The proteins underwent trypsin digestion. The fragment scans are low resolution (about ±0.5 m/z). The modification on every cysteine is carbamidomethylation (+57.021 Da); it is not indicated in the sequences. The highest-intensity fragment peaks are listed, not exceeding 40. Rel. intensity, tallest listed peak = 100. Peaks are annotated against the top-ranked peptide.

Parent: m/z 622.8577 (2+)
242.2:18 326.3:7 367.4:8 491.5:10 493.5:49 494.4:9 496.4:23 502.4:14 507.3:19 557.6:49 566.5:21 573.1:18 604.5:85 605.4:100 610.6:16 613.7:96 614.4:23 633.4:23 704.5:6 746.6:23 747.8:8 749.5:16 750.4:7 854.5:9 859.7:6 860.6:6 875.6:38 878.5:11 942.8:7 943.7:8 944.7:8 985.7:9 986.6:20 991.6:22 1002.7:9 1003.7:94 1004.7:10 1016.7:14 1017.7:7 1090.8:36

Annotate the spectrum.
613.7 precursor-H2O++; 1003.7 y8; 557.6 y9-H2O++; 493.5 y8-H2O++; 875.6 y7; 1090.8 b9; 633.4 y5; 496.4 y4; 746.6 y6; 991.6 b8; 566.5 y9++; 986.6 y8-NH3; 242.2 b2; 749.5 b6; 502.4 y8++; 878.5 b7; 1004.7 y8 M+1; 985.7 y8-H2O; 367.4 y3; 750.4 b6 M+1; 860.6 b7-H2O

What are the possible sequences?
{"LQQELHEIVK[Label:13C(6)15N(2)]": "secure, 99%"}

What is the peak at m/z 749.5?
You are looking at b6 at m/z 749.5, which corresponds to the first 6 residues (LQQELH), charge 1+.

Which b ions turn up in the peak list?
b2, b6, b7, b8 and b9.